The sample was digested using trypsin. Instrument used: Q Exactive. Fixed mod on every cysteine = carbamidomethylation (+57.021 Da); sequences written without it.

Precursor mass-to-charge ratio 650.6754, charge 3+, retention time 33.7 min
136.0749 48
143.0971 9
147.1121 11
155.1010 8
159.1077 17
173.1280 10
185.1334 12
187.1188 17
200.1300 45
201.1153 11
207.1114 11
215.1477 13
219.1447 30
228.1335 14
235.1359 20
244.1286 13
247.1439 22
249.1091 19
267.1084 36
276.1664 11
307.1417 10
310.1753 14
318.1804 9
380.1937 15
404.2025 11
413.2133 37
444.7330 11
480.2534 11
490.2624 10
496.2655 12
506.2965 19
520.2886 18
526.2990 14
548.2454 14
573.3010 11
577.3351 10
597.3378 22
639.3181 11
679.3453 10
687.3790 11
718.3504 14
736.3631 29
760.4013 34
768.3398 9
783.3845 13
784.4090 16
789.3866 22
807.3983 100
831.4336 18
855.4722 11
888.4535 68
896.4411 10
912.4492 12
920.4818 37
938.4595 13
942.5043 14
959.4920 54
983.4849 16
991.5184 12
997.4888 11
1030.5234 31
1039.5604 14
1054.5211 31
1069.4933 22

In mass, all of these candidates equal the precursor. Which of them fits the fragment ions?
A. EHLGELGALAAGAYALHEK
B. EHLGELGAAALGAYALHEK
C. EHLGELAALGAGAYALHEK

EHLGELGALAAGAYALHEK (A).

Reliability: 99%
Interpreted peaks: 136.0749 [imm. Y], 147.1121 [y1], 207.1114 [y3++], 267.1084 [b2], 380.1937 [b3], 404.2025 [b8++], 413.2133 [y3], 444.7330 [y8++], 480.2534 [y9++], 496.2655 [b10++], 526.2990 [y4], 548.2454 [b5-H2O], 597.3378 [y5], 679.3453 [b6], 718.3504 [b7-H2O], 736.3631 [b7], 760.4013 [y6], 789.3866 [b8-H2O], 807.3983 [b8], 831.4336 [y7], 888.4535 [y8], 920.4818 [b9], 959.4920 [y9], 991.5184 [b10], 1030.5234 [y10]